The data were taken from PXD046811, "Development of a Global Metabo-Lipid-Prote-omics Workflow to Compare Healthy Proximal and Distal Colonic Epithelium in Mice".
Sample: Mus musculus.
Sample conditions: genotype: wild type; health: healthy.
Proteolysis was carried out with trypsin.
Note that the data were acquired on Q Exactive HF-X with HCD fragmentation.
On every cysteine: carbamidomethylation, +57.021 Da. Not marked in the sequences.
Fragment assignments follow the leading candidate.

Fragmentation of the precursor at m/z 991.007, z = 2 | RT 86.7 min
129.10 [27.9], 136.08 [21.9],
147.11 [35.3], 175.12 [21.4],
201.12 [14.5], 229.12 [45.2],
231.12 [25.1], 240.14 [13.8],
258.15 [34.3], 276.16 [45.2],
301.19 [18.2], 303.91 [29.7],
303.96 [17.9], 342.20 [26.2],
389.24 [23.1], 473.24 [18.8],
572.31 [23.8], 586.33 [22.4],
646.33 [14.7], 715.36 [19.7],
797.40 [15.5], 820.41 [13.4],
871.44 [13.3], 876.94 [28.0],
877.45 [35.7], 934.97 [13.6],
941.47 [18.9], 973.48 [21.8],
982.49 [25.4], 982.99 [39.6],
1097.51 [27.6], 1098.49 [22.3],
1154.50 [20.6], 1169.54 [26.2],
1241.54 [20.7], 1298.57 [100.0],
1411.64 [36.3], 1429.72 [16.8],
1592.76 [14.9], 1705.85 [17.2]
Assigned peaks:
229.12 → b2
276.16 → y2
982.99 → precursor-NH3++ isotope
877.45 → y14++ isotope
147.11 → y1
258.15 → y2-H2O
876.94 → y14++
129.10 → y1-H2O
342.20 → b3
982.49 → precursor-NH3++
389.24 → y3
136.08 → Imm-Y
715.36 → b12++
941.47 → b8
1705.85 → b14
1429.72 → b12
1592.76 → b13
201.12 → a2
820.41 → y13++
Potential peptides:
- VELQELNDRFANYIEK [very likely, 90%]
Mods: none | Share of listed intensity explained: 49% | Bond coverage: 7 of 15 | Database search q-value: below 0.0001 | Protein match: Desmin (Des, P31001) | Location: 109-124 | Species: Mus musculus | Neutral mass: 1979.999 Da